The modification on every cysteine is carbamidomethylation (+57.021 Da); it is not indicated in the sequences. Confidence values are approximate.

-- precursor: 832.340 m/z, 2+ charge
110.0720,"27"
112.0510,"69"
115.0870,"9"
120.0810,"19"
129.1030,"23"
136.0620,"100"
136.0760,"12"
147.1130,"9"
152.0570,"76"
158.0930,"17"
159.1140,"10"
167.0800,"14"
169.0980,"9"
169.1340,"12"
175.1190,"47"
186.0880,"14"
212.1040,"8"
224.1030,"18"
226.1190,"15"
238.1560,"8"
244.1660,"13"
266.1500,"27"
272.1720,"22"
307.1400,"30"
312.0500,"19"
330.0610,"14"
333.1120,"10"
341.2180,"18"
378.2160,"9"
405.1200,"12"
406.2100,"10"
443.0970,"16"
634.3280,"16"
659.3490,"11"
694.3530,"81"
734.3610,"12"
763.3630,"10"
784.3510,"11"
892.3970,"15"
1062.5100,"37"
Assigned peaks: 175.1190 (y1 +R); 634.3280 (y6); 763.3630 (y7 +E); 892.3970 (y8 +E); 1062.5100 (y10 +GL); 158.0930 (y1-NH3); 167.0800 (b2-H3PO4); 224.1030 (b3-H3PO4); 405.1200 (b4-H3PO4)
Proposed sequence: S(+79.97)PGT(+79.97)VGLEETGSVDR
How sure: good, 90%
Molecular formula: C61H104N18O32P2 | Explained intensity: 20% | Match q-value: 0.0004 | Source protein: Trehalose-phosphatase (NCU05041, Q7RX47) | Species: Neurospora crassa | Neutral mass: 1662.665 Da

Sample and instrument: The sample was sourced from Neurospora crassa. Sample conditions: strain: FGSC 2489; genotype: wild type; medium: Vogel's salts, pre-grown on 2% sucrose; treatment: cellobiose; dose: 0.5%; time: 2 minute; extract: IMAC phosphopeptide enrichment. Digest: trypsin. The instrument was Q Exactive.